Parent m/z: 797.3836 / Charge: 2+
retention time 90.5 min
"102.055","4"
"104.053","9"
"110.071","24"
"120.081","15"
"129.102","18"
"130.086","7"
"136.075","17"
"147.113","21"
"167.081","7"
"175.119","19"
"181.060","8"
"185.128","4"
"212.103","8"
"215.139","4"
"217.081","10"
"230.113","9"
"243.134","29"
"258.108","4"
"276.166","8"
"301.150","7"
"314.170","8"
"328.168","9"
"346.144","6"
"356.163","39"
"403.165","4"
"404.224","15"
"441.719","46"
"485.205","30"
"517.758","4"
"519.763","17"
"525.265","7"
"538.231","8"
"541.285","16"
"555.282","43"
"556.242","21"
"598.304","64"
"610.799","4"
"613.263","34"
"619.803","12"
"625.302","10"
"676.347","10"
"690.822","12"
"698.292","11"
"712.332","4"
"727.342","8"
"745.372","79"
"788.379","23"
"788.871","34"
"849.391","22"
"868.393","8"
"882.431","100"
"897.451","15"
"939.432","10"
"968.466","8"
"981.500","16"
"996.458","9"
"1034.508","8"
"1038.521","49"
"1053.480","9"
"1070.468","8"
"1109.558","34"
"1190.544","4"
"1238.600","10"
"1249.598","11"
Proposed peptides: {"[-17.0265]-QMLEAGVHFGHQTR": 0.99}
PTMs: cyclisation to pyroglutamate on the N-terminus; Calculated mass: 1592.7518 Da; Error: +0.5 ppm; Share of listed intensity explained: 80%; Cleavages seen: 12 of 13; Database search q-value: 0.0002; Order not fixed by the main ion series: Q1-M2
Marked peaks: 882.431 y7; 745.372 y6; 598.304 y5; 1038.521 y9; 441.719 y7++; 555.282 y10++; 356.163 b3; 613.263 b6; 788.871 parent-NH3++; 1109.558 y10; 485.205 b4; 243.134 int. LE; 110.071 imm H; 788.379 parent-H2O++; 849.391 b8; 556.242 b5; 175.119 y1; 519.763 y9++; 541.285 y4; 981.500 y8; 404.224 y3; 120.081 imm F; 619.803 y11++; 676.347 y12++; 1238.600 y11; 996.458 b9; 1053.480 b10; 328.168 a3; 230.113 int. QT; 104.053 imm M; 538.231 b5-H2O; 276.166 y2; 212.103 int. QT-H2O; 314.170 int. LEA; 968.466 a9; 1190.544 b11; 258.108 int. EAG; 610.799 y11-H2O++; 712.332 b7; 215.139 int. LE-CO; 102.055 imm E

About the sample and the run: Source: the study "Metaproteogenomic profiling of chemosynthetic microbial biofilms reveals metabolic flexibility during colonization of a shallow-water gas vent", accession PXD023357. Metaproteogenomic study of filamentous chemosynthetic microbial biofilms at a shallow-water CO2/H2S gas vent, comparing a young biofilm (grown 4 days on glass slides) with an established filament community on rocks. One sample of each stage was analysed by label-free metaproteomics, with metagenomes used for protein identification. Conditions of this sample: organism: microbial mat metagenome (Epsilon- and Gammaproteobacteria); material: filamentous microbial biofilm; setting: shallow-water marine gas vent, about 3 m depth; extract: total protein, Laemmli buffer and urea, in-gel trypsin digest; method: label-free nanoLC-MS/MS, C18, Q Exactive HF, data-dependent acquisition. The protease used was trypsin.